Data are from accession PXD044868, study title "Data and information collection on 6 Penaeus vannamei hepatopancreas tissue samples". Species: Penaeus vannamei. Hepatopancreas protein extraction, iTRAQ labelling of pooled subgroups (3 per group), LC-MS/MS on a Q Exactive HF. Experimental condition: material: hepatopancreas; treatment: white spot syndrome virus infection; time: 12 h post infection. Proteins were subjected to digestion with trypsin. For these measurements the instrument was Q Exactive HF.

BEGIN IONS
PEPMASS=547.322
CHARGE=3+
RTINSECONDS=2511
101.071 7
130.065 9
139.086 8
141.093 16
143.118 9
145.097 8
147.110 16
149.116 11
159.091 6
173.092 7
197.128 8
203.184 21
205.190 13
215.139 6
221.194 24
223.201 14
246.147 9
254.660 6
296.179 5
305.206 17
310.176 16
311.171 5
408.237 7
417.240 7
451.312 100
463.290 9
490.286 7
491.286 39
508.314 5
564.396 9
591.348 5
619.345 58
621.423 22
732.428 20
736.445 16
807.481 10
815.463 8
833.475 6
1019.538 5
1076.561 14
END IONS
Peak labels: 101.071 immonium Q | 145.097 TA-CO internal | 159.091 immonium W | 173.092 TA internal | 197.128 LT-H2O internal | 215.139 LT internal | 451.312 y1 | 463.290 a1 | 491.286 b1 | 564.396 y2 | 591.348 a2 | 619.345 b2 | 621.423 y3 | 732.428 b3 | 736.445 y4 | 807.481 y5 | 815.463 b4-H2O | 833.475 b4 | 1019.538 b6 | 1076.561 b7
Candidates, best first:
1) (itraq8)-WQLTADGIK(itraq8) (0.99)
Calculated monoisotopic mass: 1638.9555 Da
Matched intensity: 62%
Bonds covered: 8 of 8
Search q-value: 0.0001
Organism: Penaeus vannamei
Residues the ladder does not order: none